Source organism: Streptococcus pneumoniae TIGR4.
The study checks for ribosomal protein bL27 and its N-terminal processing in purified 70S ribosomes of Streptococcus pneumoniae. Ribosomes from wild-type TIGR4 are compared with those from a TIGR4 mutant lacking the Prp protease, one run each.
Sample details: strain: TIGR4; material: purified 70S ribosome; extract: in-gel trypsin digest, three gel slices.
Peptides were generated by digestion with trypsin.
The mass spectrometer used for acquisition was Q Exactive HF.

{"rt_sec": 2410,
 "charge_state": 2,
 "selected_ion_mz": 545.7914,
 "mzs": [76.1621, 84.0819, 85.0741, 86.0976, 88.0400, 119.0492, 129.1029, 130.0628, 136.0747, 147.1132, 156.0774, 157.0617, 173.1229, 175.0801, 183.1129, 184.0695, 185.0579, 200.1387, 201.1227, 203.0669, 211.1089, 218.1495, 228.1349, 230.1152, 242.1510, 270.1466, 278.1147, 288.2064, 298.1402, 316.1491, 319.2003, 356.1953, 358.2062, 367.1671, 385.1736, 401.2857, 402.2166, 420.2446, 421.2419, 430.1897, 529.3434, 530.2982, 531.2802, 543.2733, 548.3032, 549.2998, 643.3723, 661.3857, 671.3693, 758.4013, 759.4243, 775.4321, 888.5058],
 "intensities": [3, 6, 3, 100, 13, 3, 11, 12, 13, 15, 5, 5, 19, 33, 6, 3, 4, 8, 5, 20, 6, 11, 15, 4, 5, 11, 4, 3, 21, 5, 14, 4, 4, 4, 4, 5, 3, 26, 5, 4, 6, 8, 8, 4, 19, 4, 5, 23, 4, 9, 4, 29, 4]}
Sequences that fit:
  DSLNLQTTAK: high, 99%
Bonds covered: 8 of 9
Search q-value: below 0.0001
Species: Streptococcus pneumoniae
Precursor neutral mass: 1089.568 Da
Stretches of unproven order: D1-S2
Matched peaks: y1 +K (147.1132) | y2 +A (218.1495) | y3 +T (319.2003) | y4 +T (420.2446) | y5 +Q (548.3032) | y6 +L (661.3857) | y7 +N (775.4321) | y8 +L (888.5058) | b2 +DS (203.0669) | b3 +L (316.1491) | b4 +N (430.1897) | b5 +L (543.2733) | y1-H2O (129.1029) | y2-H2O (200.1387) | y2-NH3 (201.1227) | y5-H2O (530.2982) | y5-NH3 (531.2802) | y6-H2O (643.3723) | y7-NH3 (758.4013) | b2-H2O (185.0579) | b3-H2O (298.1402) | a1 (88.0400) | internal LN (228.1349) | internal QT (230.1152) | internal LQ (242.1510) | internal NLQ (356.1953) | immonium K-NH3 (84.0819) | immonium L/I (86.0976)